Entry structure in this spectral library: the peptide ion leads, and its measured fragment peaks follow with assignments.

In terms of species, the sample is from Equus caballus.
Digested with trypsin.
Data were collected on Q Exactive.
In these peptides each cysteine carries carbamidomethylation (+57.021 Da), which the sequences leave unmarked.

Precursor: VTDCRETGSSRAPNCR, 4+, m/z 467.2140
112.087[13.2] <immonium R-NH3>
115.087[7.9]
128.107[18.6]
129.102[10.5]
133.043[24.0] <immonium C(cam)>
136.075[59.2]
158.092[6.0] <y1-NH3>
173.128[22.3] <a2>
175.119[15.5] <y1>
189.086[6.8]
201.123[7.0] <b2>
227.113[3.7]
273.626[6.5] <y4 2+>
452.949[6.6]
487.232[3.6]
502.738[8.7] <y9 2+>
511.564[8.5]
512.229[9.9]
517.568[88.3] <y13 3+>
517.902[100.0] <y13 3+ isotope>
546.244[29.8] <y4>
553.261[15.4] <y10 2+>
555.277[6.0]
555.909[29.7] <y14 3+>
574.917[8.3]
583.921[6.2]
589.593[43.3] <y15 3+>
608.775[7.4] <y11-H2O 2+>
617.282[20.5] <y5>
715.304[6.1]
767.834[6.7]
772.329[19.3]
911.485[17.7]
Probability correct: 0.99

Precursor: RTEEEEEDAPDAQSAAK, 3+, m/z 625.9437
102.055[56.8] <immonium E>
129.102[20.3] <y1-H2O>
147.112[19.8] <y1>
185.091[16.8] <internal-PD-CO>
213.086[34.0] <internal-PD>
241.081[17.9]
376.218[17.4] <y4>
387.197[17.6] <b3>
394.200[51.4] <y8 2+>
453.039[25.3]
516.239[31.0] <b4>
575.312[22.5] <y6>
645.280[34.9] <b5>
690.340[35.3] <y7>
774.328[45.5] <b6>
787.392[61.4] <y8>
1018.393[100.0] <b8>
Probability correct: 0.99

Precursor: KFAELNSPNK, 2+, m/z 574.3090
101.071[6.1]
101.108[7.7] <a1>
102.055[5.5] <immonium E>
110.071[27.1]
112.087[4.8]
115.087[4.1]
116.071[22.1]
120.081[27.1] <immonium F>
127.086[7.2]
129.102[100.0] <y1-H2O>
130.086[12.9] <y1-NH3>
131.081[6.5]
136.076[21.1]
143.081[18.0]
143.117[3.8]
145.097[16.2]
147.113[16.2] <y1>
155.081[5.5]
155.117[3.9]
157.097[3.8]
158.092[8.9]
159.076[8.3]
161.092[28.0]
171.076[24.4]
173.092[13.3]
175.119[30.1]
185.092[5.2]
189.087[13.4]
196.108[4.5]
197.128[4.5]
201.086[3.7]
212.103[11.2]
213.087[5.6]
219.112[5.1]
223.107[4.0]
226.118[8.4]
228.133[4.3]
231.149[7.3]
244.128[4.2] <y2-NH3>
251.102[6.9]
254.113[8.4]
258.160[4.1] <b2-H2O>
261.155[9.0] <y2>
270.108[4.2]
272.123[9.9]
288.118[6.0]
305.160[6.5]
339.129[4.1]
341.181[7.5] <y3-NH3>
341.217[4.5]
348.155[4.1] <internal-FAE>
358.208[26.1] <y3>
423.234[6.0]
445.240[10.5] <y4>
510.267[19.1]
559.282[5.3] <y5>
611.325[4.0]
672.365[6.7] <y6>
673.329[42.3]
788.355[29.7]
859.392[23.5]
872.445[14.4] <y8>
960.438[16.3]
1019.515[8.9] <y9>
Probability correct: 0.99